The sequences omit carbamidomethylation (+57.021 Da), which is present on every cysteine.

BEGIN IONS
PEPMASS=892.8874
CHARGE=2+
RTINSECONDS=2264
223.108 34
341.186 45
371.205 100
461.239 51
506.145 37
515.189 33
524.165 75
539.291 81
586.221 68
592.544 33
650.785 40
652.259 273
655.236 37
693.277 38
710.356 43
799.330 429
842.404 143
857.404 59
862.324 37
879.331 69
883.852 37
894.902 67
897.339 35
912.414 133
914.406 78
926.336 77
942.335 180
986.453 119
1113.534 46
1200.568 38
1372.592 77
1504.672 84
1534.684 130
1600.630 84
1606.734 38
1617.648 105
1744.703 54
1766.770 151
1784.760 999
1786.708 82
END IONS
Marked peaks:
- 223.108: a2
- 506.145: y4-H2O
- 524.165: y4
- 586.221: b5
- 652.259: y5
- 655.236: b6-H2O
- 799.330: y6
- 912.414: y7
- 986.453: b9
- 1534.684: y13
- 1606.734: b14
Rank 1: YSYGDSSLLFKDETC (high)
Share of listed intensity explained: 32%
Bonds covered: 7 of 14
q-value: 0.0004
Protein match: S-adenosylmethionine:tRNA ribosyltransferase-isomerase (queA, B8GVF3)
Protein positions: 352-366
Neutral mass: 1783.760 Da
Specificity: one end was not made by the enzyme
Stretches of unproven order: Y1-S2, Y3-D5, S6-L8, D12-T14

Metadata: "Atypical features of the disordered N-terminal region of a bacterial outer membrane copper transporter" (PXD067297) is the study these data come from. Sample species: Caulobacter vibrioides NA1000. Peptides were generated by digestion with trypsin. Mass spectrometer used: timsTOF Pro.